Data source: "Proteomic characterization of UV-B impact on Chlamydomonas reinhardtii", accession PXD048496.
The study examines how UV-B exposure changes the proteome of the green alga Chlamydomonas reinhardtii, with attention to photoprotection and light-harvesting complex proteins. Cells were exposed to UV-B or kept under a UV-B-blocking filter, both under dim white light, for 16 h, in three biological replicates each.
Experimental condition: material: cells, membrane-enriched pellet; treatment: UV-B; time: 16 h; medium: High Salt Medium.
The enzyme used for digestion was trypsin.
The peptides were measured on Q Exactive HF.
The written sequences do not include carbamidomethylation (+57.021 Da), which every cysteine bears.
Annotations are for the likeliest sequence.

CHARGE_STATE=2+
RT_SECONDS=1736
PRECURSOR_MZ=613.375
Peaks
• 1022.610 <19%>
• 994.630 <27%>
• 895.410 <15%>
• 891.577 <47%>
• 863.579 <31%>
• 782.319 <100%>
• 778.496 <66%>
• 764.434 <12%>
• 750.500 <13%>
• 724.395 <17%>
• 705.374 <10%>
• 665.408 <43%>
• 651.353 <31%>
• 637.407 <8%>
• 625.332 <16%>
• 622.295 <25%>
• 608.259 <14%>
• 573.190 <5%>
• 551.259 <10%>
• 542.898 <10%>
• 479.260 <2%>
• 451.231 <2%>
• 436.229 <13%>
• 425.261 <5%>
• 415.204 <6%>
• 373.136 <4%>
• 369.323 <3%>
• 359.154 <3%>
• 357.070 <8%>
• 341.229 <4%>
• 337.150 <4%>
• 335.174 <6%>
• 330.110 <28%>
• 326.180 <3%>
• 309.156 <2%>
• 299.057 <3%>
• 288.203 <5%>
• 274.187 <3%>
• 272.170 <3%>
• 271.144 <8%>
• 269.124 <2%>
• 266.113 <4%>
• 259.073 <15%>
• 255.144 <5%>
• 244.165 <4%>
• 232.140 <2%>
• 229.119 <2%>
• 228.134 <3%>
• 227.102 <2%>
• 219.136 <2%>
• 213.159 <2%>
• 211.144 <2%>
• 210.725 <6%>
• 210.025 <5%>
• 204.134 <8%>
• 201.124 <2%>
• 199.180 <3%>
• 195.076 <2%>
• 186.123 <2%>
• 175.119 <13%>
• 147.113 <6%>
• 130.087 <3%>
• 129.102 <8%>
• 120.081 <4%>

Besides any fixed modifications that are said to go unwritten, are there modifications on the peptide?
The answer is no.

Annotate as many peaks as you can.
147.113 is y(1) +K | 204.134 is y(2) +G | 335.174 is y(3) +M | 341.229 is b(3) +ALR | 665.408 is b(7) | 778.496 is b(8) +I | 891.577 is b(9) +L | 1022.610 is b(10) +M | 129.102 is y(1)-H2O | 130.087 is y(1)-NH3 | 186.123 is y(2)-H2O | 750.500 is a(8) | 863.579 is a(9) | 228.134 is int GAV

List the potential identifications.
ALRPGAVILMGK - almost certain, 99%

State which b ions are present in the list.
b3, b7, b8, b9 and b10.

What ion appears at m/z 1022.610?
m/z 1022.610 is labelled b(10), which refers to the first 10 residues (ALRPGAVILM), charge 1+.